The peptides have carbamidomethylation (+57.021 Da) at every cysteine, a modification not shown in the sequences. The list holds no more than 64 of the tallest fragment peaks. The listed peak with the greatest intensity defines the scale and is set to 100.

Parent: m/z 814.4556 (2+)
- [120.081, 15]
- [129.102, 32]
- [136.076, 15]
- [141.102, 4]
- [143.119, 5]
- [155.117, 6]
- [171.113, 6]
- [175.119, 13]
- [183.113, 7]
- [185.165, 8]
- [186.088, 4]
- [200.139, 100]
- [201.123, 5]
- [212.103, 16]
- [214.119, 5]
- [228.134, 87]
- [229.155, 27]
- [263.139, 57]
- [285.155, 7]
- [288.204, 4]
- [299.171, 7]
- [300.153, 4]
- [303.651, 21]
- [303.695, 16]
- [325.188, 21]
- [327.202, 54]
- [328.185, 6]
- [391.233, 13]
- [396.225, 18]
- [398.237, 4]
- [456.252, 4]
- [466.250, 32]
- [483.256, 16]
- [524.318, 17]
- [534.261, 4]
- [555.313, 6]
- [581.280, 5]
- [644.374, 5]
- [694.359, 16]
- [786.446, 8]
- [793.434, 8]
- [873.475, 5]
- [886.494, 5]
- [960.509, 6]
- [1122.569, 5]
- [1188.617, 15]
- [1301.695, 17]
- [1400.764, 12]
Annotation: a2 (200.14), b2 (228.13), y2 (263.14), b3 (327.20), internal PNIA (396.23), y12 (1301.70), internal PNIAK (524.32), internal PN (212.10), imm F (120.08), y11 (1188.62), y3 (391.23), y13 (1400.76), y7 (786.45), internal LS-H2O (183.11), internal NIA (299.17), internal VID (328.19), b5 (555.31), y9 (960.51), y8 (873.48), internal LS (201.12)
Peptide: NIVIDLSSPNIAKPF (99%)
Modified residues: none; Elemental formula: C75H122N18O22; Calculated monoisotopic mass: 1626.8981 Da; Precursor error: -0.9 ppm; Matched intensity: 61%; Bond coverage: 9 of 14; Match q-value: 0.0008; Protein's organism: Streptococcus mutans; Measured neutral mass: 1626.897 Da; Termini: one end was not made by the enzyme; Order not shown by the fragments: N1-I2, P9-A12, P14-F15

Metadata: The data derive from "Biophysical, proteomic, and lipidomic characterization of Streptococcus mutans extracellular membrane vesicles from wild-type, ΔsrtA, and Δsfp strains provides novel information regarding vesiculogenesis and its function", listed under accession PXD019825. The sample is from Streptococcus mutans serotype C. Recorded for this sample: material: cytoplasmic membrane; medium: Terleckyj defined medium; genotype: wild type. Proteolytic enzyme: trypsin. Acquisition was done on Q Exactive HF.